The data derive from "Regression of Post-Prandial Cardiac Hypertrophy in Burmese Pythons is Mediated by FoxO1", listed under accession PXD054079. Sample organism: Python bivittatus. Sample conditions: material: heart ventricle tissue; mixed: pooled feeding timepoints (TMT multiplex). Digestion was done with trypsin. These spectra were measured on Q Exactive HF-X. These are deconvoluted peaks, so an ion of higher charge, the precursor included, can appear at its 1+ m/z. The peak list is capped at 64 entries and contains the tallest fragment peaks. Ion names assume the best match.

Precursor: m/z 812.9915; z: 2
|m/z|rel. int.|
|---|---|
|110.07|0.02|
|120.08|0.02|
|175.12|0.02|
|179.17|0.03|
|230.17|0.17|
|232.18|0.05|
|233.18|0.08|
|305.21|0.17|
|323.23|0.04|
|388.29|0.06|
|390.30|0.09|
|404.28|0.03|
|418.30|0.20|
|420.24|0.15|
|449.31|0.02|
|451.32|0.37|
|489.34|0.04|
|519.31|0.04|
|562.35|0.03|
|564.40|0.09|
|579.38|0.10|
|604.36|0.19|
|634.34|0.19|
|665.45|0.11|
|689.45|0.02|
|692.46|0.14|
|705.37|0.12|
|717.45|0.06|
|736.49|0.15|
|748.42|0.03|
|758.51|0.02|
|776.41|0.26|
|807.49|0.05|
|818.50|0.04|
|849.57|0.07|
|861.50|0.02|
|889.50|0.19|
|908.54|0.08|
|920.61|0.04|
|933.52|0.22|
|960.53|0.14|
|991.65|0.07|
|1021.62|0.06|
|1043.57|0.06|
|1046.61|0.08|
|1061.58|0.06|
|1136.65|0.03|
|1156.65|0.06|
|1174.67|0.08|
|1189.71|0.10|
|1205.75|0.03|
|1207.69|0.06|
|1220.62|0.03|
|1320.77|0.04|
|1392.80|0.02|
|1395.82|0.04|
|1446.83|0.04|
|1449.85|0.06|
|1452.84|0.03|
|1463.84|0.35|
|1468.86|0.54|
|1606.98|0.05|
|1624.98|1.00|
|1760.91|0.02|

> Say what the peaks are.
1624.98 precursor
451.32 y1
933.52 b6
418.30 b1
604.36 b3
305.21 intact tag
692.46 y3
579.38 y2
390.30 a1
1046.61 b7
1174.67 b8
908.54 y5
717.45 b4
1021.62 y6
1207.69 y8
1156.65 b8-H2O
807.49 y4
489.34 b2
818.50 b5
1136.65 y7
562.35 y2-NH3
689.45 a4

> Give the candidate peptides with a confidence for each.
[+304.2071]-LADITDIQK[+304.2071]
Conf.: 99%

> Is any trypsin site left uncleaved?
No.

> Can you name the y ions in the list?
y1, y2, y3, y4, y5, y6, y7 and y8.

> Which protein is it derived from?
GRAM domain-containing protein 4 (GRAMD4, A0A9F2WGW5), residues 472 to 480.